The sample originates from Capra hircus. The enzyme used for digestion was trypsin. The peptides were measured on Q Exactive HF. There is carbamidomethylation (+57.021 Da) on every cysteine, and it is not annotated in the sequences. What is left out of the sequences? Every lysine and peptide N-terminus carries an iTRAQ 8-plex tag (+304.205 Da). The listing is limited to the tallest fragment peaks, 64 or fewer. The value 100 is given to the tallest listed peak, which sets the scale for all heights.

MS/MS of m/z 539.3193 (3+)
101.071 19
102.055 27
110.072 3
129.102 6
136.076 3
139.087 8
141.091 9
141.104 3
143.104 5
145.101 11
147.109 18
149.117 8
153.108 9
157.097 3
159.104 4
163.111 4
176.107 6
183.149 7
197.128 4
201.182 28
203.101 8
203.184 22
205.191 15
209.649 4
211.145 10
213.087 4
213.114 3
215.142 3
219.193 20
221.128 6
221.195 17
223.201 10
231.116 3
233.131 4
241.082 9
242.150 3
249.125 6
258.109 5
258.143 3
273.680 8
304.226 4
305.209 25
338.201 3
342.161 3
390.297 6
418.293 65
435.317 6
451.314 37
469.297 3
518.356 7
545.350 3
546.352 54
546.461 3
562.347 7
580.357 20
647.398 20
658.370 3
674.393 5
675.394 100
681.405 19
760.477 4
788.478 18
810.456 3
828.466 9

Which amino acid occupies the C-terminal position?
Lysine (K).

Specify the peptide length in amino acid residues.
The peptide has 8 residues.

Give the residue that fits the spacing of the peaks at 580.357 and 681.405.
Measured gap 101.048 versus residue mass 101.048: a match to threonine (T).

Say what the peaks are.
b3+ (675.394), b1+ (418.293), b2+ (546.352), y1+ (451.314), immonium E (102.055), intact tag (305.209), y2+ (580.357), a3+ (647.398), immonium Q (101.071), y3+ (681.405), b4+ (788.478), y4+ (828.466), a2+ (518.356), y2-H2O+ (562.347), a1+ (390.297), QE internal (258.109), a4+ (760.477), b3-NH3+ (658.370), y4-H2O+ (810.456)

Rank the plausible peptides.
* LQEIFTEK [0.99]

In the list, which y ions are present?
y1, y2, y3 and y4.

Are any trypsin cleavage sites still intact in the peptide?
No missed sites.